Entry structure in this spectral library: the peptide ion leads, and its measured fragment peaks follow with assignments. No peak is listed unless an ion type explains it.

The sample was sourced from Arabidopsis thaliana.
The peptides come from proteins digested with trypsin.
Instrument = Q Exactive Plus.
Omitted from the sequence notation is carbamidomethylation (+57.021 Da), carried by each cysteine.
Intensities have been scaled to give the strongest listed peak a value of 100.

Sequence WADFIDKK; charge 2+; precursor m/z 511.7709
159.092 (100%) W immonium
120.080 (90%) F immonium
129.103 (62%) y1-H2O+
275.208 (35%) y2+
765.407 (32%) y6+
836.446 (31%) y7+
147.112 (28%) y1+
230.129 (26%) a2+
130.086 (19%) y1-NH3+
650.385 (12%) y5+
390.239 (12%) y3+
258.123 (12%) b2+
334.139 (9%) int ADF
503.259 (9%) p-NH3++
376.188 (6%) int DFI
373.146 (6%) b3+
503.323 (5%) y4+
Confidence: 99%